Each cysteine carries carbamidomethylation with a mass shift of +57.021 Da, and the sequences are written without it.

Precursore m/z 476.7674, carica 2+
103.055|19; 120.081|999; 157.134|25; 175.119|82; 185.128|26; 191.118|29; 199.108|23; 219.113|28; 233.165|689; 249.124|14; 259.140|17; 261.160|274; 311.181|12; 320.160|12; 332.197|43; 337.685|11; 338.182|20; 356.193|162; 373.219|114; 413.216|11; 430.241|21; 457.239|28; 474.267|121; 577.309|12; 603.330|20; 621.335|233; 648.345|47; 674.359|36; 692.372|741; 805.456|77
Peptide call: FLAFTPTR 99%
Mods: none
Calculated mass: 951.5178 Da
Matched intensity: 96%
Cleavages seen: 6 of 7
Cleavage: one end was not made by the enzyme
Explained peaks: 120.081: immonium F | 692.372: y6 | 233.165: a2 | 261.160: b2 | 621.335: y5 | 356.193: y3-NH3 | 474.267: y4 | 373.219: y3 | 175.119: y1 | 805.456: y7 | 332.197: b3 | 674.359: y6-H2O | 191.118: int. AF-CO | 219.113: int. AF | 457.239: y4-NH3 | 185.128: int. LA | 157.134: int. LA-CO | 199.108: int. TP | 603.330: y5-H2O | 259.140: y2-NH3 | 249.124: int. FT | 320.160: int. AFT | 337.685: y6-H2O^2

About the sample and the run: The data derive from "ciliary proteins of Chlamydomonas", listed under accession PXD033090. Species of origin: Chlamydomonas reinhardtii. The sample: strain: 21gr (CC-1690, mt+); genotype: wild type; material: cilia. Protease used: trypsin. These are HCD spectra acquired on Q Exactive HF.